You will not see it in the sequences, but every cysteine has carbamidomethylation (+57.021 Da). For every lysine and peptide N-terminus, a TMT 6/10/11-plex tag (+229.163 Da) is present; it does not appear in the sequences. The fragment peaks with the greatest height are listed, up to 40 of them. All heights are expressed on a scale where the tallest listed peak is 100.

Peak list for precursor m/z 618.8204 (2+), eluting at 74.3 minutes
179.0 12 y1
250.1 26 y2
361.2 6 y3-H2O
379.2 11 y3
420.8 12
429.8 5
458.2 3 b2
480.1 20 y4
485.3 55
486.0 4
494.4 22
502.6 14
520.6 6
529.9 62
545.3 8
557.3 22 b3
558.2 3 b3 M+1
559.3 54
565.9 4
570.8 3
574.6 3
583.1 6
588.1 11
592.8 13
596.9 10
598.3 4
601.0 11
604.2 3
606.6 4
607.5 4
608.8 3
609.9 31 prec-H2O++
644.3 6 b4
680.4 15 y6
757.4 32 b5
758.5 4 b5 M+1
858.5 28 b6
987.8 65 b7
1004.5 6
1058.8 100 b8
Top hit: EVVSLTEAC [0.99]
PTMs: only the fixed ones
Chemical formula: C49[13C]4H90N11[15N]O19S
Theoretical neutral mass: 1235.6270 Da
Error: -0.6 ppm
Explained intensity: 54%
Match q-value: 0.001
Observed mass: 1235.626 Da
Specificity: one end was not made by the enzyme
Residues whose order the peaks leave open: E1-V2

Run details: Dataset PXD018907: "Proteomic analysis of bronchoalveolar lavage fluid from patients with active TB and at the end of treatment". Species: Homo sapiens. Experimental condition: material: bronchoalveolar lavage fluid supernatant; mixed groups: active TB pretreatment and end of treatment in one TMT set; extract: albumin and IgG depleted, C18 StageTip fractionated peptides; fraction: fraction 2. Cleaved with trypsin. Acquisition: CID on Orbitrap Fusion Lumos. MS2 resolution: low (0.5 m/z tolerance).